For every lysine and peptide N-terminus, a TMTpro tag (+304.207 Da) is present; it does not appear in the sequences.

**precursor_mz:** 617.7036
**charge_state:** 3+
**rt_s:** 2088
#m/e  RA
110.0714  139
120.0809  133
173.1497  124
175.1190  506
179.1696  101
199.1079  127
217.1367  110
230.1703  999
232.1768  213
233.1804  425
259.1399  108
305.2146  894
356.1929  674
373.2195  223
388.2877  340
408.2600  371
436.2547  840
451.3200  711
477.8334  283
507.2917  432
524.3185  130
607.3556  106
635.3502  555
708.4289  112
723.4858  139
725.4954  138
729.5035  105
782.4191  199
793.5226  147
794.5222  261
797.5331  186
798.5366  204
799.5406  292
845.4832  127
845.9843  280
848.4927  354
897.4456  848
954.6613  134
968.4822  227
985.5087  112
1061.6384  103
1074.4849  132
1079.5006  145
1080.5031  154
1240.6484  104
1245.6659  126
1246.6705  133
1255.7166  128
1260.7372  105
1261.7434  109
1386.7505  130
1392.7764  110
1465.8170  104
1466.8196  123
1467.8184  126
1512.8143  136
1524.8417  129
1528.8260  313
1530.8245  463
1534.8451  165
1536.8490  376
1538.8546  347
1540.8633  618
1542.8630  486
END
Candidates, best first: {"MAQFDAKK": "99%"}
Formula: C65[13C]21H142N14[15N]6O21S | Monoisotopic mass: 1850.0906 Da | Precursor error: -0.9 ppm | Backbone bonds with an ion: 7 of 7 | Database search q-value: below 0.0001 | Source protein: Elongation factor 1-gamma (EEF1G, P26641) | Taxon: Homo sapiens | Observed mass: 1850.089 Da
Annotated peaks: Imm-F 120.0809 | tag ion 305.2146 | a1 408.2600 | b1 436.2547 | y1 451.3200 | y3++ 477.8334 | b2 507.2917 | a3 607.3556 | b3 635.3502 | y7++ 708.4289 | b4 782.4191 | b5 897.4456 | y3 954.6613 | b6 968.4822

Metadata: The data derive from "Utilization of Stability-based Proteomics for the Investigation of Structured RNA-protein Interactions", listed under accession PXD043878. The biological source of the sample is Homo sapiens. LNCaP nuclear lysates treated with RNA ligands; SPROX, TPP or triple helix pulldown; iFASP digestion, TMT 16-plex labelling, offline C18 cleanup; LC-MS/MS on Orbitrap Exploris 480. Recorded for this sample: strain: LNCaP; material: nuclear lysate. Proteins were subjected to digestion with trypsin. Instrument: Orbitrap Exploris 480 (fragmentation by HCD).